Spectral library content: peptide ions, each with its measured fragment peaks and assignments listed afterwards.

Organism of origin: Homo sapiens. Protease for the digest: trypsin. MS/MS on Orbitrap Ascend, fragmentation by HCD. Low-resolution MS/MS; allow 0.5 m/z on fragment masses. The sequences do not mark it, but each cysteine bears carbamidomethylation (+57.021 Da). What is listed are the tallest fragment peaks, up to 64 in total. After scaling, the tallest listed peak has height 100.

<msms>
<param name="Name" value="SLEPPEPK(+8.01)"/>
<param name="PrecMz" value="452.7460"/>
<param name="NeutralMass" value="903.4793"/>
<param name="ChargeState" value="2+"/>
<mz>653.4 212.1 183.1 488.3 201.1 325.2 676.4 252.1 625.4 137.1 136.1 334.1 524.4 635.3 589.4 143.0 234.2 381.1 363.1 644.4 211.1 147.2 607.4 155.1 320.6 496.4 352.1 298.2 640.4 443.5 120.1 129.1 194.1 411.2 654.4 619.3 199.2 237.1 249.2 167.1 768.5 329.8 116.1 161.1 156.1 171.1 590.4 233.1 490.3 643.4 489.2 138.1 185.2 177.1 631.4 478.3 110.1 371.3 280.1 412.5 508.2 658.4 244.3 353.2</mz>
<i>100.0 67.4 65.7 58.4 56.7 56.7 56.2 52.6 48.8 39.6 32.2 28.8 25.1 23.5 21.2 20.6 20.5 19.8 19.1 19.0 16.5 15.8 15.5 14.5 14.1 13.1 12.5 12.3 12.1 12.0 11.9 11.0 10.9 10.9 10.5 10.3 9.6 9.4 9.1 9.0 9.0 8.7 8.6 8.5 8.4 7.8 7.8 7.5 7.4 7.3 7.3 7.2 7.2 6.8 6.7 6.6 6.6 6.5 6.4 6.3 6.3 6.2 6.0 6.0</i>
<ion>"b6+" "" "b2-H2O+" "" "b2+" "" "" "y2+" "" "y1-H2O+" "" "" "b5+" "b6-H2O+" "" "" "y2-H2O+" "y3+" "" "" "" "" "" "y1+" "" "" "" "" "" "" "" "" "" "" "b6+ iso1" "" "" "" "" "" "" "" "" "" "" "" "" "" "" "" "" "" "" "" "" "y4+" "" "" "" "" "" "" "" ""</ion>
</msms>
Confidence in the match: 90%
Not ruled out: SLPEPEPK(+8.01): 5%

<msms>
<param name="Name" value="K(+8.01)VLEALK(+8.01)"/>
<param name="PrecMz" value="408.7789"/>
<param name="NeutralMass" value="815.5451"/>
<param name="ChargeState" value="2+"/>
<mz>137.1 120.1 574.4 581.4 680.5 185.2 540.3 197.1 399.7 314.1 703.3 339.2 155.2 215.1 129.1 512.4 268.1 413.2 158.1 213.1 669.4 411.3 468.3 271.0 110.0 159.1 190.1 646.4 243.1 342.2 511.0 218.1 531.3 136.1 650.6 143.1 441.1 645.5 632.4 191.0 598.2 184.1 597.2 249.0 575.4 556.3 412.2 513.3 331.1 522.3 229.0 186.1 521.3 325.3 460.3 175.1 601.4 549.3 298.2 616.4 533.2 195.1 445.2 517.2</mz>
<i>100.0 99.3 70.4 66.6 51.0 48.2 38.9 38.5 37.6 36.1 30.6 29.3 29.1 29.1 25.2 24.5 24.2 24.0 23.7 22.9 21.2 20.9 20.8 20.6 20.2 19.5 19.1 18.7 18.6 18.1 17.1 16.2 15.8 15.7 15.0 14.7 14.7 14.3 14.2 14.2 13.8 13.3 13.2 13.1 13.1 13.1 12.7 12.3 12.1 12.1 12.0 11.9 11.6 11.5 11.5 11.3 11.2 10.5 10.4 10.0 9.9 9.9 9.7 9.7</i>
<ion>"y1-H2O+" "" "" "y5+" "y6+" "" "" "" "parent-H2O++" "" "" "y3+" "y1+" "" "" "" "y2+" "" "" "" "" "" "y4+" "" "" "" "" "" "" "" "" "b2-H2O+" "b5-H2O+" "" "" "" "" "" "" "" "" "" "" "" "" "" "" "" "" "" "" "" "" "" "b4-H2O+" "" "" "b5+" "" "" "" "" "" ""</ion>
</msms>
Confidence in the match: 99%

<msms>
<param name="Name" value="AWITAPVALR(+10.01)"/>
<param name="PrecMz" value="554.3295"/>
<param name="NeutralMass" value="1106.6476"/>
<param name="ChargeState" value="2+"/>
<mz>737.5 850.6 687.4 565.4 258.1 686.5 120.1 636.5 304.0 230.1 187.0 185.1 137.1 305.1 786.5 169.2 121.1 502.4 298.2 846.6 933.5 371.1 470.3 590.3 445.1 283.1 215.1 157.1 136.1 519.8 509.8 322.0 261.1 242.1 219.1 547.3 343.8 159.1 832.5 418.3 147.1 595.6 310.2 577.1 693.4 243.1 294.2 132.1 724.7 515.4 389.2 762.7 731.5 280.2 669.4 730.5 233.1 422.3 714.8 218.1 387.3 143.1 658.2 129.1</mz>
<i>100.0 78.2 53.3 52.9 51.4 46.9 40.3 27.2 27.2 24.9 23.2 17.2 13.0 12.9 12.0 11.1 10.4 10.3 10.2 8.9 8.8 8.5 8.4 8.0 7.4 7.2 7.0 6.9 6.9 6.8 6.7 6.5 6.5 6.5 6.5 6.4 6.4 6.3 6.3 6.3 6.2 6.0 6.0 5.9 5.8 5.7 5.6 5.6 5.6 5.6 5.5 5.5 5.4 5.4 5.4 5.3 5.3 5.3 5.2 5.2 5.2 5.1 5.1 5.1</i>
<ion>"y7+" "y8+" "" "y5+" "b2+" "" "" "y6+" "" "a2+" "" "y1+" "" "" "" "" "" "" "y2+" "" "" "b3+" "" "" "" "" "" "" "" "" "" "" "" "" "" "" "" "imm. W" "y8-H2O+" "" "" "" "" "" "" "" "" "" "" "" "" "" "" "y2-H2O+" "" "" "" "" "" "" "" "" "" ""</ion>
</msms>
Confidence in the match: 99%

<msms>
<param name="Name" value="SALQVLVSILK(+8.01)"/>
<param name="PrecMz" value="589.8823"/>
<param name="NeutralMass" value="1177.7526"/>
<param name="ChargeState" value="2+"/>
<mz>779.5 680.5 907.7 567.3 468.3 131.1 242.1 890.6 268.2 445.3 1020.8 120.0 272.1 395.2 381.2 185.1 595.4 227.1 341.1 810.5 482.3 510.6 289.1 958.4 400.1 413.3 157.1 494.2 696.5 159.0 697.4 467.3 525.5 454.2 499.3 513.3 173.1 155.0 136.1 679.8 282.1 471.2 672.5 385.2 586.6 137.1 780.2 200.0 399.2 573.3 585.3 498.2 902.5 665.5 250.2 743.6 449.6 733.3 653.3 269.1 425.2 326.3 371.1 587.3</mz>
<i>100.0 57.4 55.9 38.7 36.8 31.6 30.7 24.1 22.4 21.0 20.2 19.3 17.3 16.3 15.5 14.8 13.5 13.0 13.0 12.9 12.1 11.3 11.3 11.3 11.1 10.8 10.5 10.3 10.3 9.8 9.8 9.4 9.2 9.2 9.1 9.1 9.0 9.0 8.9 8.8 8.8 8.7 8.7 8.5 8.5 8.5 8.5 8.3 8.2 7.4 7.4 7.4 7.4 7.2 7.1 7.1 7.0 7.0 7.0 6.8 6.7 6.7 6.7 6.7</i>
<ion>"y7+" "y6+" "y8+" "y5+" "y4+" "a2+" "" "" "y2+" "" "" "" "b3+" "" "y3+" "" "b6-NH3+" "" "" "" "b5-NH3+" "" "" "" "b4+" "" "" "" "" "b2+" "" "" "" "" "b5+" "" "" "y1+" "" "" "" "" "" "" "" "" "" "" "" "" "" "" "" "" "y2-H2O+" "" "" "" "" "" "" "" "" ""</ion>
</msms>
Confidence in the match: 99%